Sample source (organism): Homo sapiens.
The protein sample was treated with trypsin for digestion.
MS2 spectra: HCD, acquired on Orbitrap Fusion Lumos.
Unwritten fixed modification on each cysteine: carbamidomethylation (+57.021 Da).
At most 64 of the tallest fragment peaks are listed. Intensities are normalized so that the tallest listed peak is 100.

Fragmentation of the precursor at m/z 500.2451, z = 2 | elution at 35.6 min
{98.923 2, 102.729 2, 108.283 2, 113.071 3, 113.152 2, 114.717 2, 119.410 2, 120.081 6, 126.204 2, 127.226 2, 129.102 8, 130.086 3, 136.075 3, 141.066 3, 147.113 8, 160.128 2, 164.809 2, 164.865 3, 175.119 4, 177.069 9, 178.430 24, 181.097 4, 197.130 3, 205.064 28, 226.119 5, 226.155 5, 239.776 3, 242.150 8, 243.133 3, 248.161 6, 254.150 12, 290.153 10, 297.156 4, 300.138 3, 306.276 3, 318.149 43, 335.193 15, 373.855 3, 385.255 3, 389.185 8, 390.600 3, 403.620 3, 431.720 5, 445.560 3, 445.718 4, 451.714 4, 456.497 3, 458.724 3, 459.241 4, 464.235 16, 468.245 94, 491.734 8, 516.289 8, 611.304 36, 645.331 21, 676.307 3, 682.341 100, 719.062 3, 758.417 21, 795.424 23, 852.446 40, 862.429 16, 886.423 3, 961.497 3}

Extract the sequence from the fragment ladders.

A neutral mass of 998.476 Da follows from the precursor at m/z 500.2451 with charge 2+.

y series, read from the C-terminus, beginning at water plus a proton (19.018):
y1 147.113: +128.095 = K
y2 248.161: +101.048 = T
y3 335.193: +87.032 = S
y4 464.235: +129.042 = E
y5 611.304: +147.069 = F
y6 682.341: +71.037 = A
y7 795.424: +113.083 = L/I
y8 852.446: +57.022 = G
Step from the final y ion to the whole peptide (MH+): 147.04 = M(+15.99)

Stepping through the b ions from the N-terminus, beginning from a proton (1.007):
b2 205.064: +204.057 = a gap that may be G + M(+15.99) (this step gives no order)
b3 318.149: +113.085 = L/I
b4 389.185: +71.036 = A

Record: peptide M(+15.99)GLAFESTK, matched; mass 998.474 Da, calculated. The mass differences alone cannot distinguish L from I.

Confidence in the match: 99%
Annotation:
ion	m/z
y6	682.341
p-CH4SO++	468.245
b3	318.149
y8	852.446
y5	611.304
b2	205.064
y7	795.424
y4	464.235
y3	335.193
b3-CH4SO	254.150
a3	290.153
a2	177.069
y1	147.113
internal-GLA	242.150
y1-H2O	129.102
p-NH3++	491.734
b4	389.185
F immonium	120.081
y2	248.161
b3-H2O	300.138
y1-NH3	130.086
b2-CH4SO	141.066